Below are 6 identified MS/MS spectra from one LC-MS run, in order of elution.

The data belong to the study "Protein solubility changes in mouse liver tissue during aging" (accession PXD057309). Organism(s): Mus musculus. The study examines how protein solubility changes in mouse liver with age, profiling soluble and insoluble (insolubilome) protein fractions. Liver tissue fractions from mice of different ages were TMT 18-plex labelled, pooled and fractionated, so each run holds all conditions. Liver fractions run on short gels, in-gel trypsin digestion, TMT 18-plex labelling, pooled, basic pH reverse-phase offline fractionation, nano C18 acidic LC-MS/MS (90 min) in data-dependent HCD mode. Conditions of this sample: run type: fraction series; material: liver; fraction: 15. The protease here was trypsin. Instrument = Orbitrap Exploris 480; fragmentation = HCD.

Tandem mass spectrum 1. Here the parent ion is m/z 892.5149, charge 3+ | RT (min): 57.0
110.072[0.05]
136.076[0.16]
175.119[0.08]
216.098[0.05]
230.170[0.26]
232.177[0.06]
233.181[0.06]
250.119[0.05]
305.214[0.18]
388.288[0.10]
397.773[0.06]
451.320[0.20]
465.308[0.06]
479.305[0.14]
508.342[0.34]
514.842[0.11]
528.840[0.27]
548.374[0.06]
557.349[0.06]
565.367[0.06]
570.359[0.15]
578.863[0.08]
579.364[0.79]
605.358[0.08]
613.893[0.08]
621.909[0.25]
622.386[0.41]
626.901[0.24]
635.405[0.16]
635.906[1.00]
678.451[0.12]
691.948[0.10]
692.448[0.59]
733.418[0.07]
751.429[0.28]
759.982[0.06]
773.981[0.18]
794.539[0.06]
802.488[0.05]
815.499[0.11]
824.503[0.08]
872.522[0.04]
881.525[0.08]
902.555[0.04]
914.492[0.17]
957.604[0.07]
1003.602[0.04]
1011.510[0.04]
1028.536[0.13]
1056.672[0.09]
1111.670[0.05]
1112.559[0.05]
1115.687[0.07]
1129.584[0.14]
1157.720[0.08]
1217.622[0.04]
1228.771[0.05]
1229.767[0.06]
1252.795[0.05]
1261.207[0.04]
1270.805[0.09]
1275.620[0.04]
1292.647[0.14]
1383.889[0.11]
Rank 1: (tmtpro)-GK(tmtpro)YVTLIYTNYENGK(tmtpro)
Probability correct: 99%
Identified fragments:
110.072[0.05] (unknown)
136.076[0.16] (immonium Y)
175.119[0.08] (unknown)
216.098[0.05] (int(TN))
230.170[0.26] (unknown)
232.177[0.06] (unknown)
233.181[0.06] (unknown)
250.119[0.05] (unknown)
305.214[0.18] (intact tag)
388.288[0.10] (unknown)
397.773[0.06] (b2++)
451.320[0.20] (y1)
465.308[0.06] (unknown)
479.305[0.14] (b3++)
508.342[0.34] (y2)
514.842[0.11] (unknown)
528.840[0.27] (b4++)
548.374[0.06] (unknown)
557.349[0.06] (unknown)
565.367[0.06] (unknown)
570.359[0.15] (b5-H2O++)
578.863[0.08] (unknown)
579.364[0.79] (b5++)
605.358[0.08] (y3-NH3)
613.893[0.08] (unknown)
621.909[0.25] (unknown)
622.386[0.41] (y3)
626.901[0.24] (b6-H2O++)
635.405[0.16] (unknown)
635.906[1.00] (b6++)
678.451[0.12] (unknown)
691.948[0.10] (unknown)
692.448[0.59] (b7++)
733.418[0.07] (y4-H2O)
751.429[0.28] (y4)
759.982[0.06] (unknown)
773.981[0.18] (b8++)
794.539[0.06] (b2)
802.488[0.05] (unknown)
815.499[0.11] (b9-H2O++)
824.503[0.08] (b9++)
872.522[0.04] (b10-H2O++)
881.525[0.08] (b10++)
902.555[0.04] (unknown)
914.492[0.17] (y5)
957.604[0.07] (b3)
1003.602[0.04] (unknown)
1011.510[0.04] (y6-NH3)
1028.536[0.13] (y6)
1056.672[0.09] (b4)
1111.670[0.05] (unknown)
1112.559[0.05] (y7-NH3)
1115.687[0.07] (unknown)
1129.584[0.14] (y7)
1157.720[0.08] (b5)
1217.622[0.04] (unknown)
1228.771[0.05] (unknown)
1229.767[0.06] (unknown)
1252.795[0.05] (b6-H2O)
1261.207[0.04] (unknown)
1270.805[0.09] (b6)
1275.620[0.04] (y8-NH3)
1292.647[0.14] (y8)
1383.889[0.11] (b7)

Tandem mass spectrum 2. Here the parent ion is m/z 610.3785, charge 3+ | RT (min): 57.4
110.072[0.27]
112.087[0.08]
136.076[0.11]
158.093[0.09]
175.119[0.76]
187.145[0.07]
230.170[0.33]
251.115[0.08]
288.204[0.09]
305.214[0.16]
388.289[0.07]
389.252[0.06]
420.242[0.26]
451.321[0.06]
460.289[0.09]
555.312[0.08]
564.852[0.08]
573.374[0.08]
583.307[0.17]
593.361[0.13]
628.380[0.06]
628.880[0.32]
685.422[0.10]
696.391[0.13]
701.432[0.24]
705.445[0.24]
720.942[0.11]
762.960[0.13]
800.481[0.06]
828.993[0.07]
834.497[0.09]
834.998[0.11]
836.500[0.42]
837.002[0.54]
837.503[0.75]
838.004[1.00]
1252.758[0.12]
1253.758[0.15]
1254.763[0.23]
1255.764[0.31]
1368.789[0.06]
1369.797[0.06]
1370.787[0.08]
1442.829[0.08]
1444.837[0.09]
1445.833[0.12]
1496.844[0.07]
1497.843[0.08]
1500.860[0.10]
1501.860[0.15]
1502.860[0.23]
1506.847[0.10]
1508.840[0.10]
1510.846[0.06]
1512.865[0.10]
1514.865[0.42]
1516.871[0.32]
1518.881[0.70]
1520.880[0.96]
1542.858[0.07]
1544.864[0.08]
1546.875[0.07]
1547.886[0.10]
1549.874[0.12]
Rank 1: (tmtpro)-DYLK(tmtpro)GALATLR
Probability correct: 99%
Identified fragments:
110.072[0.27] (unknown)
112.087[0.08] (immonium R-NH3)
136.076[0.11] (immonium Y)
158.093[0.09] (y1-NH3)
175.119[0.76] (y1)
187.145[0.07] (unknown)
230.170[0.33] (unknown)
251.115[0.08] (unknown)
288.204[0.09] (y2)
305.214[0.16] (intact tag)
388.289[0.07] (unknown)
389.252[0.06] (y3)
420.242[0.26] (b1)
451.321[0.06] (unknown)
460.289[0.09] (y4)
555.312[0.08] (a2)
564.852[0.08] (b4++)
573.374[0.08] (y5)
583.307[0.17] (b2)
593.361[0.13] (b5++)
628.380[0.06] (unknown)
628.880[0.32] (b6++)
685.422[0.10] (b7++)
696.391[0.13] (b3)
701.432[0.24] (y7)
705.445[0.24] (y10++)
720.942[0.11] (b8++)
762.960[0.13] (unknown)
800.481[0.06] (unknown)
828.993[0.07] (unknown)
834.497[0.09] (unknown)
834.998[0.11] (unknown)
836.500[0.42] (unknown)
837.002[0.54] (unknown)
837.503[0.75] (unknown)
838.004[1.00] (unknown)
1252.758[0.12] (unknown)
1253.758[0.15] (unknown)
1254.763[0.23] (unknown)
1255.764[0.31] (unknown)
1368.789[0.06] (unknown)
1369.797[0.06] (unknown)
1370.787[0.08] (unknown)
1442.829[0.08] (unknown)
1444.837[0.09] (unknown)
1445.833[0.12] (unknown)
1496.844[0.07] (unknown)
1497.843[0.08] (unknown)
1500.860[0.10] (unknown)
1501.860[0.15] (unknown)
1502.860[0.23] (unknown)
1506.847[0.10] (unknown)
1508.840[0.10] (unknown)
1510.846[0.06] (unknown)
1512.865[0.10] (unknown)
1514.865[0.42] (unknown)
1516.871[0.32] (unknown)
1518.881[0.70] (unknown)
1520.880[0.96] (unknown)
1542.858[0.07] (unknown)
1544.864[0.08] (unknown)
1546.875[0.07] (unknown)
1547.886[0.10] (unknown)
1549.874[0.12] (unknown)

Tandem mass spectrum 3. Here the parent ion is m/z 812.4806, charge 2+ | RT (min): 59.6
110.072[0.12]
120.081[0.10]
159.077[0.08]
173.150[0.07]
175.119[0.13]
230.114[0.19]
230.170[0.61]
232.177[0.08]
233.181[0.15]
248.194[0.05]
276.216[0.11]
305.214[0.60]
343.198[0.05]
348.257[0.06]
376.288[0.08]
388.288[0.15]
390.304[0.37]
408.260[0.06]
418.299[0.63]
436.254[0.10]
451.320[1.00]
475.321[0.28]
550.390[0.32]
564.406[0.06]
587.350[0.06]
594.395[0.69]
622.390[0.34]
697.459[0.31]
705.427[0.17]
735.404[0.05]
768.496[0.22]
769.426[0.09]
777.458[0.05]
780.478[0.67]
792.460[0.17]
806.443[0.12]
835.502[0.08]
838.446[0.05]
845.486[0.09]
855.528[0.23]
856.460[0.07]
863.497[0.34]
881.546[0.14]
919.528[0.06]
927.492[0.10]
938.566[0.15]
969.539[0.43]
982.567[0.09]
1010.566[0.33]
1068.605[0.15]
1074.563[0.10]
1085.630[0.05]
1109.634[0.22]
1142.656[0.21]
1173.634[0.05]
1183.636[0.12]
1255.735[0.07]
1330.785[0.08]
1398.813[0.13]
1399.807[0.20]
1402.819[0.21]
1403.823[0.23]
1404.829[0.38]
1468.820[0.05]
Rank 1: (tmtpro)-LGFM(ox)SAFVK(tmtpro)
Probability correct: 99%
Identified fragments:
110.072[0.12] (unknown)
120.081[0.10] (immonium F)
159.077[0.08] (unknown)
173.150[0.07] (unknown)
175.119[0.13] (unknown)
230.114[0.19] (unknown)
230.170[0.61] (unknown)
232.177[0.08] (unknown)
233.181[0.15] (unknown)
248.194[0.05] (unknown)
276.216[0.11] (unknown)
305.214[0.60] (intact tag)
343.198[0.05] (unknown)
348.257[0.06] (unknown)
376.288[0.08] (unknown)
388.288[0.15] (unknown)
390.304[0.37] (a1)
408.260[0.06] (unknown)
418.299[0.63] (b1)
436.254[0.10] (unknown)
451.320[1.00] (y1)
475.321[0.28] (b2)
550.390[0.32] (y2)
564.406[0.06] (unknown)
587.350[0.06] (unknown)
594.395[0.69] (a3)
622.390[0.34] (b3)
697.459[0.31] (y3)
705.427[0.17] (b4-CH4SO)
735.404[0.05] (unknown)
768.496[0.22] (y4)
769.426[0.09] (b4)
777.458[0.05] (unknown)
780.478[0.67] (prec-CH4SO++)
792.460[0.17] (b5-CH4SO)
806.443[0.12] (unknown)
835.502[0.08] (unknown)
838.446[0.05] (b5-H2O)
845.486[0.09] (unknown)
855.528[0.23] (y5)
856.460[0.07] (b5)
863.497[0.34] (b6-CH4SO)
881.546[0.14] (unknown)
919.528[0.06] (unknown)
927.492[0.10] (b6)
938.566[0.15] (y6-CH4SO)
969.539[0.43] (unknown)
982.567[0.09] (unknown)
1010.566[0.33] (b7-CH4SO)
1068.605[0.15] (unknown)
1074.563[0.10] (b7)
1085.630[0.05] (y7-CH4SO)
1109.634[0.22] (b8-CH4SO)
1142.656[0.21] (y8-CH4SO)
1173.634[0.05] (b8)
1183.636[0.12] (unknown)
1255.735[0.07] (unknown)
1330.785[0.08] (unknown)
1398.813[0.13] (unknown)
1399.807[0.20] (unknown)
1402.819[0.21] (unknown)
1403.823[0.23] (unknown)
1404.829[0.38] (unknown)
1468.820[0.05] (unknown)

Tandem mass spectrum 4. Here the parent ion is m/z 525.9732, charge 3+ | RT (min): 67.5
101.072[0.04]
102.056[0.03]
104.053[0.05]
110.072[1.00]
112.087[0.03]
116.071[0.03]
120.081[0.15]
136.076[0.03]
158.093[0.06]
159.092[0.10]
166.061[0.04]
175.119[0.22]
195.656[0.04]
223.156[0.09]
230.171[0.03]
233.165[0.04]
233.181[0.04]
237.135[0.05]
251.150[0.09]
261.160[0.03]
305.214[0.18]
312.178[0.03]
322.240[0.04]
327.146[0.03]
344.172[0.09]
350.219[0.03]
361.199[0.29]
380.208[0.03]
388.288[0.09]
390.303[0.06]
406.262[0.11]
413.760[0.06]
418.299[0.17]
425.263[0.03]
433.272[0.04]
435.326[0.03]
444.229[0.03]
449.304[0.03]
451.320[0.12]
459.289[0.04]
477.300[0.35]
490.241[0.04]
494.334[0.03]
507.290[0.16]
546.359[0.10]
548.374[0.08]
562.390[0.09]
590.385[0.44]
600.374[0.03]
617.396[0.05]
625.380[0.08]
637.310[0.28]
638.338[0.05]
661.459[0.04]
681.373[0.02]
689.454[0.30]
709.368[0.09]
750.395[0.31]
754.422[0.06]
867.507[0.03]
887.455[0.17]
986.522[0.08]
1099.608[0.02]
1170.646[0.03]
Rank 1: (tmtpro)-TAIVHLFEWR
Probability correct: 99%
Identified fragments:
101.072[0.04] (unknown)
102.056[0.03] (immonium E)
104.053[0.05] (unknown)
110.072[1.00] (immonium H)
112.087[0.03] (immonium R-NH3)
116.071[0.03] (unknown)
120.081[0.15] (immonium F)
136.076[0.03] (unknown)
158.093[0.06] (y1-NH3)
159.092[0.10] (immonium W)
166.061[0.04] (unknown)
175.119[0.22] (y1)
195.656[0.04] (unknown)
223.156[0.09] (int(HL-CO))
230.171[0.03] (unknown)
233.165[0.04] (int(LF-CO))
233.181[0.04] (unknown)
237.135[0.05] (int(VH))
251.150[0.09] (int(HL))
261.160[0.03] (int(LF))
305.214[0.18] (intact tag)
312.178[0.03] (unknown)
322.240[0.04] (unknown)
327.146[0.03] (unknown)
344.172[0.09] (y2-NH3)
350.219[0.03] (int(IVH))
361.199[0.29] (y2)
380.208[0.03] (unknown)
388.288[0.09] (unknown)
390.303[0.06] (unknown)
406.262[0.11] (b1)
413.760[0.06] (b5++)
418.299[0.17] (unknown)
425.263[0.03] (unknown)
433.272[0.04] (unknown)
435.326[0.03] (unknown)
444.229[0.03] (y6++)
449.304[0.03] (a2)
451.320[0.12] (unknown)
459.289[0.04] (b2-H2O)
477.300[0.35] (b2)
490.241[0.04] (y3)
494.334[0.03] (unknown)
507.290[0.16] (unknown)
546.359[0.10] (unknown)
548.374[0.08] (unknown)
562.390[0.09] (a3)
590.385[0.44] (b3)
600.374[0.03] (unknown)
617.396[0.05] (unknown)
625.380[0.08] (unknown)
637.310[0.28] (y4)
638.338[0.05] (unknown)
661.459[0.04] (a4)
681.373[0.02] (unknown)
689.454[0.30] (b4)
709.368[0.09] (unknown)
750.395[0.31] (y5)
754.422[0.06] (unknown)
867.507[0.03] (unknown)
887.455[0.17] (y6)
986.522[0.08] (y7)
1099.608[0.02] (y8)
1170.646[0.03] (y9)
Probably co-isolated: (tmtpro)-WM(ox)ALESILHR, charge 3, m/z 525.96; its peaks: 312.178 (y2) | 425.263 (y3) | 625.380 (y5) | 709.368 (b3) | 754.422 (y6) | 867.507 (y7)

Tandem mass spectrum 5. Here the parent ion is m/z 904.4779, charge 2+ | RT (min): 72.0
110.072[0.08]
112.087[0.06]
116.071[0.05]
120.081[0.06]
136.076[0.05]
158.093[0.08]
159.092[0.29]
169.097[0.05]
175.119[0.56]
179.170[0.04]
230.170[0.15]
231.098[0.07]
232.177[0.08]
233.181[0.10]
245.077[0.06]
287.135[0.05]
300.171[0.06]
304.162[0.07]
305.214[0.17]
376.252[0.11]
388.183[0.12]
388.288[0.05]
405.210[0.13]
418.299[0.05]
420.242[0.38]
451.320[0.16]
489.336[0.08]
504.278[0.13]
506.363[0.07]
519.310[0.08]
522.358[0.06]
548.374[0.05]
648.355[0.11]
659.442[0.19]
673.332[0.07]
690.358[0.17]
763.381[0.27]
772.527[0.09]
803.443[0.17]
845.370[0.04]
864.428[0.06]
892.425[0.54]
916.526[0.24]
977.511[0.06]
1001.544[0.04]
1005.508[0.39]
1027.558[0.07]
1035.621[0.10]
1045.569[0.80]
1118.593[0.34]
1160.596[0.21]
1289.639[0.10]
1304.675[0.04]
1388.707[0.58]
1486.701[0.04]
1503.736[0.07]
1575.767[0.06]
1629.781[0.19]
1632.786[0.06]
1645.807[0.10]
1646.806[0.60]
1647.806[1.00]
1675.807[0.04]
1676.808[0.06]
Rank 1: (tmtpro)-DVEDEILWVTER
Probability correct: 99%
Identified fragments:
110.072[0.08] (unknown)
112.087[0.06] (immonium R-NH3)
116.071[0.05] (unknown)
120.081[0.06] (unknown)
136.076[0.05] (unknown)
158.093[0.08] (y1-NH3)
159.092[0.29] (immonium W)
169.097[0.05] (unknown)
175.119[0.56] (y1)
179.170[0.04] (unknown)
230.170[0.15] (unknown)
231.098[0.07] (int(TE))
232.177[0.08] (unknown)
233.181[0.10] (unknown)
245.077[0.06] (int(ED))
287.135[0.05] (y2-NH3)
300.171[0.06] (int(LW))
304.162[0.07] (y2)
305.214[0.17] (intact tag)
376.252[0.11] (unknown)
388.183[0.12] (y3-NH3)
388.288[0.05] (unknown)
405.210[0.13] (y3)
418.299[0.05] (unknown)
420.242[0.38] (b1)
451.320[0.16] (unknown)
489.336[0.08] (unknown)
504.278[0.13] (y4)
506.363[0.07] (unknown)
519.310[0.08] (b2)
522.358[0.06] (unknown)
548.374[0.05] (unknown)
648.355[0.11] (b3)
659.442[0.19] (unknown)
673.332[0.07] (y5-NH3)
690.358[0.17] (y5)
763.381[0.27] (b4)
772.527[0.09] (unknown)
803.443[0.17] (y6)
845.370[0.04] (unknown)
864.428[0.06] (a5)
892.425[0.54] (b5)
916.526[0.24] (y7)
977.511[0.06] (a6)
1001.544[0.04] (unknown)
1005.508[0.39] (b6)
1027.558[0.07] (y8-H2O)
1035.621[0.10] (unknown)
1045.569[0.80] (y8)
1118.593[0.34] (b7)
1160.596[0.21] (y9)
1289.639[0.10] (y10)
1304.675[0.04] (b8)
1388.707[0.58] (y11)
1486.701[0.04] (unknown)
1503.736[0.07] (unknown)
1575.767[0.06] (unknown)
1629.781[0.19] (unknown)
1632.786[0.06] (unknown)
1645.807[0.10] (unknown)
1646.806[0.60] (unknown)
1647.806[1.00] (unknown)
1675.807[0.04] (unknown)
1676.808[0.06] (unknown)

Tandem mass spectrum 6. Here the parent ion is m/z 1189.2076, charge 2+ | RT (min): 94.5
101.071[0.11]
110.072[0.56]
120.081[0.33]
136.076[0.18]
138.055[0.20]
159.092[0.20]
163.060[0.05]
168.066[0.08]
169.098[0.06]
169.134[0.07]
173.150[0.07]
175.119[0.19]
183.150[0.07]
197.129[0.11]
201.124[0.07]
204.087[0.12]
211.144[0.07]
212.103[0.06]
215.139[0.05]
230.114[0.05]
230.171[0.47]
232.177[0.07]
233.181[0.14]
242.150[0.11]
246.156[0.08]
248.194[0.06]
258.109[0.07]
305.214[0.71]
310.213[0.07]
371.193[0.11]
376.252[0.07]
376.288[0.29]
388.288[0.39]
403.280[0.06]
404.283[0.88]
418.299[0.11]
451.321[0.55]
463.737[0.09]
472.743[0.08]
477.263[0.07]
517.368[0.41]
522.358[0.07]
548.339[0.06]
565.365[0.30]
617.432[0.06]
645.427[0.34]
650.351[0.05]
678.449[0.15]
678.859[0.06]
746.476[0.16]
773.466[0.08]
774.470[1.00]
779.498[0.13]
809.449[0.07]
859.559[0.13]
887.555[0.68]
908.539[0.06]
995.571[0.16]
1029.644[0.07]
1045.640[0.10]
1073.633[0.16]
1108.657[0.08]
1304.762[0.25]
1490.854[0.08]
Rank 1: (tmtpro)-VIQEIWPVLSETLNK(tmtpro)
Probability correct: 99%
Identified fragments:
101.071[0.11] (immonium Q)
110.072[0.56] (unknown)
120.081[0.33] (unknown)
136.076[0.18] (unknown)
138.055[0.20] (unknown)
159.092[0.20] (immonium W)
163.060[0.05] (unknown)
168.066[0.08] (unknown)
169.098[0.06] (unknown)
169.134[0.07] (int(PV-CO))
173.150[0.07] (unknown)
175.119[0.19] (unknown)
183.150[0.07] (unknown)
197.129[0.11] (int(PV))
201.124[0.07] (int(LS))
204.087[0.12] (unknown)
211.144[0.07] (unknown)
212.103[0.06] (unknown)
215.139[0.05] (int(TL))
230.114[0.05] (int(QE-CO))
230.171[0.47] (unknown)
232.177[0.07] (unknown)
233.181[0.14] (unknown)
242.150[0.11] (int(IQ))
246.156[0.08] (unknown)
248.194[0.06] (unknown)
258.109[0.07] (int(QE))
305.214[0.71] (intact tag)
310.213[0.07] (int(PVL))
371.193[0.11] (int(IQE))
376.252[0.07] (unknown)
376.288[0.29] (a1)
388.288[0.39] (unknown)
403.280[0.06] (unknown)
404.283[0.88] (b1)
418.299[0.11] (unknown)
451.321[0.55] (y1)
463.737[0.09] (unknown)
472.743[0.08] (unknown)
477.263[0.07] (unknown)
517.368[0.41] (b2)
522.358[0.07] (unknown)
548.339[0.06] (y2-NH3)
565.365[0.30] (y2)
617.432[0.06] (a3)
645.427[0.34] (b3)
650.351[0.05] (unknown)
678.449[0.15] (y3)
678.859[0.06] (unknown)
746.476[0.16] (a4)
773.466[0.08] (unknown)
774.470[1.00] (b4)
779.498[0.13] (y4)
809.449[0.07] (unknown)
859.559[0.13] (a5)
887.555[0.68] (b5)
908.539[0.06] (y5)
995.571[0.16] (y6)
1029.644[0.07] (unknown)
1045.640[0.10] (a6)
1073.633[0.16] (b6)
1108.657[0.08] (y7)
1304.762[0.25] (unknown)
1490.854[0.08] (y10)